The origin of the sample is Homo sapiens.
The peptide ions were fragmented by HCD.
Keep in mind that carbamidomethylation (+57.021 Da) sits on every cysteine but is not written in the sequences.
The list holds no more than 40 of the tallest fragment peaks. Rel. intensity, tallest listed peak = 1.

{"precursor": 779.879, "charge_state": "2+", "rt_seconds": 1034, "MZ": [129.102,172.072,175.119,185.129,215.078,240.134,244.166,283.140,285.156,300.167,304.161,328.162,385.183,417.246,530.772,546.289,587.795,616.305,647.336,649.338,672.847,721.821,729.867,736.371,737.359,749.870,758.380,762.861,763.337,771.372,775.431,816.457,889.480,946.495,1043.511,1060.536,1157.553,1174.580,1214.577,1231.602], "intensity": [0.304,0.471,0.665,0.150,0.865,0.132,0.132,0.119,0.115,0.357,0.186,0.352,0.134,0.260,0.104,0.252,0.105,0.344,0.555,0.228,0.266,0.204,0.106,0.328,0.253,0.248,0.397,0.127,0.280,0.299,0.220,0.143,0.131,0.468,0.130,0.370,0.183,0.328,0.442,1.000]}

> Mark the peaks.
172.072 (internal-GN), 175.119 (y1+), 215.078 (b2+), 285.156 (internal-NLG), 300.167 (a3+), 304.161 (y2+), 328.162 (b3+), 385.183 (b4+), 417.246 (y3+), 530.772 (y9++), 546.289 (y4+), 587.795 (y10++), 616.305 (y11++), 647.336 (y5+), 672.847 (y12++), 729.867 (y13++), 771.372 (p-NH3++), 775.431 (y6+), 889.480 (y7+), 946.495 (y8+), 1043.511 (y9-NH3+), 1060.536 (y9+), 1157.553 (y10-NH3+), 1174.580 (y10+), 1214.577 (y11-NH3+), 1231.602 (y11+)

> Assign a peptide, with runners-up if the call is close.
  [Carbamyl]-GNLGNNGNKTELER: 0.99